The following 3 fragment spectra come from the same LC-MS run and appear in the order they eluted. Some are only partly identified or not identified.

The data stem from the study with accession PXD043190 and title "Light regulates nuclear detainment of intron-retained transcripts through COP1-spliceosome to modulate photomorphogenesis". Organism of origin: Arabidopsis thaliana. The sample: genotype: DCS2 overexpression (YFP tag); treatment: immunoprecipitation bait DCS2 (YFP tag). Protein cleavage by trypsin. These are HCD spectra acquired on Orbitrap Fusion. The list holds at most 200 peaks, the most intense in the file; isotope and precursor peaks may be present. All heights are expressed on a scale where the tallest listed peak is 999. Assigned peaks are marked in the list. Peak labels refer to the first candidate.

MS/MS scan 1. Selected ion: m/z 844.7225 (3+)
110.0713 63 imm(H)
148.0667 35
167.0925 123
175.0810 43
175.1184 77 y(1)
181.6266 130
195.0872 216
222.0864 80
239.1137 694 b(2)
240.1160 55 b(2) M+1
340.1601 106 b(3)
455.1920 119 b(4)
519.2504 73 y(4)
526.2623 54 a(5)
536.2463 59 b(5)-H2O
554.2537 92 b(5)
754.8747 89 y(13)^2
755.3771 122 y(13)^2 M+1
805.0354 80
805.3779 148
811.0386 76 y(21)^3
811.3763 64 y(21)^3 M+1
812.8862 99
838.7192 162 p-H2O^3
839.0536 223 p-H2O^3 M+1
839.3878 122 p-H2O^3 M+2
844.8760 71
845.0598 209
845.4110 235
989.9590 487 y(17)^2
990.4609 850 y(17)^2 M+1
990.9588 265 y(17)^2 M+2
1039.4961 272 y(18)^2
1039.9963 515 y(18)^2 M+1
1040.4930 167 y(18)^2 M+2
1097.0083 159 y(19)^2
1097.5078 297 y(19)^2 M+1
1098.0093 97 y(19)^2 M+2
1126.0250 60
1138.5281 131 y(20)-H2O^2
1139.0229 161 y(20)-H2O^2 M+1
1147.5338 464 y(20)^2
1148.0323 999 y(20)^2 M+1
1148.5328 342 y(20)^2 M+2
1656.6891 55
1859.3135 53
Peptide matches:
1. THTDVPEEDRYGNATVVENTER | good, 90%
Modified residues: none
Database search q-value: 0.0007

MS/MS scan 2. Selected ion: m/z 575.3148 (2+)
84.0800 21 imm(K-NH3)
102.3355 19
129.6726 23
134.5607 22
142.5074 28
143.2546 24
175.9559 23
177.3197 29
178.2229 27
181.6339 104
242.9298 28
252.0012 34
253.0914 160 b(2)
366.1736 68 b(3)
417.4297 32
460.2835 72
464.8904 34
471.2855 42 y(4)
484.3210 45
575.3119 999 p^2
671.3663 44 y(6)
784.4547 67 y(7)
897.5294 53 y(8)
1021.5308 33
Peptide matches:
1. DHLIAEPNLK | fair, 80%

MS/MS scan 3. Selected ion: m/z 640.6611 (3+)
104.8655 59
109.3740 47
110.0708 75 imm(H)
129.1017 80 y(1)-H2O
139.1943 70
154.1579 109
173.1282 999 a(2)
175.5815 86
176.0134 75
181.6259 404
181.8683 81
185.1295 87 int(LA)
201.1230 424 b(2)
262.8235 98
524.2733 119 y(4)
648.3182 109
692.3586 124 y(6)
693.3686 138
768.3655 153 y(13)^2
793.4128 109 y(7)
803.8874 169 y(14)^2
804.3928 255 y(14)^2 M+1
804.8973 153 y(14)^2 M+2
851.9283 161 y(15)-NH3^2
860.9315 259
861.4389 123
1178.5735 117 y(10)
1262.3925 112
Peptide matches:
1. SLLAEDLTFHTPAFTEK | good, 90%
Modified residues: none
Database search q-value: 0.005